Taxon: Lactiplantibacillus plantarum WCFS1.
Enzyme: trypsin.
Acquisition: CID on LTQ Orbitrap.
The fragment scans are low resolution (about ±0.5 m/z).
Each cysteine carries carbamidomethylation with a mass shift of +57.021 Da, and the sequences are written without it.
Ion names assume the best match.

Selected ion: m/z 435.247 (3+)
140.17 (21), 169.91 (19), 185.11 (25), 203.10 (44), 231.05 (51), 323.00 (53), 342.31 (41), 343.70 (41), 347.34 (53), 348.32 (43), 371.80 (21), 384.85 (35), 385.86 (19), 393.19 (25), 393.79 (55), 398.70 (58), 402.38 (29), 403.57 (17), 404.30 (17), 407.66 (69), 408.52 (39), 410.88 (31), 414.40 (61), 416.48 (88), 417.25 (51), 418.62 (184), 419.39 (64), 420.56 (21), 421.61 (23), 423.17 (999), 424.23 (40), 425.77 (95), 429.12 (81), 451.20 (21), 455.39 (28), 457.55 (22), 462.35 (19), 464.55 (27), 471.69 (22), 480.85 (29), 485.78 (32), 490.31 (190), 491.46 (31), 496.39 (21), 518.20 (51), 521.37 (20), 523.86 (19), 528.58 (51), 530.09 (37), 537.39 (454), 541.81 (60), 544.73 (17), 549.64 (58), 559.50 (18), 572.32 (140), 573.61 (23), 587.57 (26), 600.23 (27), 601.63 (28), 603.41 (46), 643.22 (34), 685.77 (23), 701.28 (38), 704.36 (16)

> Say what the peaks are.
203.10 [a2+], 231.05 [b2+], 416.48 [y8++], 490.31 [y5+], 491.46 [y5+ isotope], 537.39 [y10++], 572.32 [a5+], 603.41 [y6+], 704.36 [y7+]

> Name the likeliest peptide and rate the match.
TELQKTIAANSK
Posterior probability: 0.99